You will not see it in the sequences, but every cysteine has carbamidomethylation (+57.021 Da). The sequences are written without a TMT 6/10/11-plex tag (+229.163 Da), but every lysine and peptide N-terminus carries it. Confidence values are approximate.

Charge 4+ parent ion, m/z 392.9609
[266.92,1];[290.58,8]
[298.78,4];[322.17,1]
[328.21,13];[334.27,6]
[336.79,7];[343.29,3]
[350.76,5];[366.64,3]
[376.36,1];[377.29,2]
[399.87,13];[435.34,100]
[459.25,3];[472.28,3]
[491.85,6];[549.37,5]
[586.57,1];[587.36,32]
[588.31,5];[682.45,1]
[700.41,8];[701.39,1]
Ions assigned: 322.17 y2 +FR; 459.25 y3 +H; 298.78 y4++ +H; 334.27 y5++ +A; 399.87 y6++ +M; 435.34 y7++ +A; 491.85 y8++ +I; 328.21 y8+++; 549.37 y9++ +D; 343.29 b1 +L; 472.28 b2 +E; 587.36 b3 +D; 700.41 b4 +I; 588.31 b3 isotope; 701.39 b4 isotope
Proposed peptide: LEDIAMAHHFR (confidence 99%)
Molecular formula: C67[13C]4H110N19[15N]O18S | Theoretical neutral mass: 1567.8132 Da | Precursor mass error: +0.8 ppm | Intensity explained: 87% | Backbone bonds with an ion: 9 of 10 | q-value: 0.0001 | Source protein: Protein CBFA2T3 (CBFA2T3, O75081) | Location: 344-354 | Organism: Homo sapiens

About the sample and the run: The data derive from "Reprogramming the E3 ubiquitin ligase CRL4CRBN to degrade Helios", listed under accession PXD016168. The specimen is from Homo sapiens. Conditions of this sample: run type: fraction series; strain: Jurkat; material: cells; health: T-cell acute lymphoblastic leukemia cell line; time: 4 hours; tmt channels: vehicle (DMSO) x3, ALV1 1 µM, ALV2 1 µM; fraction: 3. Protein cleavage by trypsin. Peptides were fragmented with CID and the spectra were recorded on Orbitrap Fusion Lumos. The fragment scans are low resolution (about ±0.5 m/z).